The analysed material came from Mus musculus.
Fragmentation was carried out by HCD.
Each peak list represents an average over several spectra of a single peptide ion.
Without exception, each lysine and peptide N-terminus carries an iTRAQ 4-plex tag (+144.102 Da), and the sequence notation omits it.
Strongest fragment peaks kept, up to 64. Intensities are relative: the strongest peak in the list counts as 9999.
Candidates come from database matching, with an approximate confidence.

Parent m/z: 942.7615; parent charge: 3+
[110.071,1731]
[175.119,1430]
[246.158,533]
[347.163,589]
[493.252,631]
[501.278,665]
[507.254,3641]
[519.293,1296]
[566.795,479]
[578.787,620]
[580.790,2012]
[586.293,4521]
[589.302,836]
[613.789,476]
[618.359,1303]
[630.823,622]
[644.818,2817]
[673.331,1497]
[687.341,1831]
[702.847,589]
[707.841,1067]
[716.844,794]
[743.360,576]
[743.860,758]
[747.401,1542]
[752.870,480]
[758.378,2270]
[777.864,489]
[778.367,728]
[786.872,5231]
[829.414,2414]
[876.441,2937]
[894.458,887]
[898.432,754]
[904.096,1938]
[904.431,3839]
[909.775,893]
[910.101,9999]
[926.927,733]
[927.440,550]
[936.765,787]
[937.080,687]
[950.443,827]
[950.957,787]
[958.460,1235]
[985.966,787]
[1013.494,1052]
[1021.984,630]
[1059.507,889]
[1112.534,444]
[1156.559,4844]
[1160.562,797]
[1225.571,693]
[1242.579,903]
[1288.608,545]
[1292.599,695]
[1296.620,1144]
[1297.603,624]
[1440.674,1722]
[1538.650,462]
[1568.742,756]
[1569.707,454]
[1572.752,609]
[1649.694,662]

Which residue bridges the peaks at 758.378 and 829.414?
It works out to 71.036, which fits alanine (A) (residue mass 71.037).

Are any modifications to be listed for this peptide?
Yes - phosphorylation on S14.

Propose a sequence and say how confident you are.
TSSVVEEHFQGSAS[Phospho]PTEAATPAAGDR (good)

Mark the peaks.
prec-H3PO4³⁺ (910.101) | b14-H3PO4²⁺ (786.872) | y12 (1156.559) | y6 (586.293) | b8²⁺ (507.254) | b7 (876.441) | b10²⁺ (644.818) | y9 (829.414) | y8 (758.378) | b9²⁺ (580.790) | y7 (687.341) | imm H (110.071) | y16-H3PO4 (1440.674) | b6 (747.401) | b11²⁺ (673.331) | y1 (175.119) | b5 (618.359) | b4 (519.293) | y10 (958.460) | y14-H3PO4 (1296.620) | b12-H2O²⁺ (707.841) | b8 (1013.494) | y11 (1059.507) | b17-H3PO4²⁺ (950.443) | b9 (1160.562) | b12²⁺ (716.844) | b17-H3PO4²⁺ isotope (950.957) | prec-H2O³⁺ (936.765) | b18-H3PO4²⁺ (985.966) | b13-H2O²⁺ isotope (743.860) | y17-H3PO4 (1568.742) | y19-H3PO4²⁺ (926.927) | y13-H3PO4 (1225.571) | prec-NH3³⁺ (937.080) | b4-H2O (501.278) | y17-NH3 (1649.694) | y14-H3PO4 isotope (1297.603) | y12²⁺ (578.787) | b14-H3PO4 (1572.752) | y3 (347.163) | b13-H2O²⁺ (743.360) | y19-H3PO4²⁺ isotope (927.440) | b1 (246.158) | y16 (1538.650)

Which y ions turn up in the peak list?
y1, y3, y6, y7, y8, y9, y10, y11, y12 and y16.

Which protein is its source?
Zinc finger ZZ-type and EF-hand domain-containing protein 1 (Zzef1, Q5SSH7), residues 1462 to 1487.

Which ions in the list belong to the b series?
b1, b4, b5, b6, b7, b8, b9, b10, b11 and b12.

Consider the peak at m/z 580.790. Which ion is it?
The ion b9²⁺ gives the peak at m/z 580.790; it corresponds to the first 9 residues (TSSVVEEHF), charge 2+.